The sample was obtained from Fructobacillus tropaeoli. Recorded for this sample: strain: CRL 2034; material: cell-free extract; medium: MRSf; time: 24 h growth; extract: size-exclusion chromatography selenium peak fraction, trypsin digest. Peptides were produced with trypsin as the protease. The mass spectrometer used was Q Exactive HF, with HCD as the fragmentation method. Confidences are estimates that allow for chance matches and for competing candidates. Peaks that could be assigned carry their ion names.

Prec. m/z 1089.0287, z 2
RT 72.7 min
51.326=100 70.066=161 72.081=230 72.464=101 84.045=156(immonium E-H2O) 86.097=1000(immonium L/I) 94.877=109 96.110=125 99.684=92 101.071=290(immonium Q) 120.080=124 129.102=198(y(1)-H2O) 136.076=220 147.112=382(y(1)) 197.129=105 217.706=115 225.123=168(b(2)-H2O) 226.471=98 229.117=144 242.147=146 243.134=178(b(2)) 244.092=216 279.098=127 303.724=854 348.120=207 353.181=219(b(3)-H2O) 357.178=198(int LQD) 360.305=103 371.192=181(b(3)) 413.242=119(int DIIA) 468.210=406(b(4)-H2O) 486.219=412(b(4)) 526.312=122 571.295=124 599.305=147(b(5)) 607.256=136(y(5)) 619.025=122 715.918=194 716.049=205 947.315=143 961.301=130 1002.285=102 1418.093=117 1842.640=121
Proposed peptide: ELQDIIAILGM[+15.9949]DELSDEEK (confidence 90%)
Elemental formula: C92H153N21O37S
Calculated monoisotopic mass: 2176.0457 Da
Precursor mass error: -1.3 ppm
Share of listed intensity explained: 47%
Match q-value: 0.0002
Source protein: ATP synthase subunit beta (atpD, A0A3F3H0Q5)
Location: 374-392
Observed mass: 2176.043 Da
Residues whose order the peaks leave open: E1-L2, I6-L14, S15-E18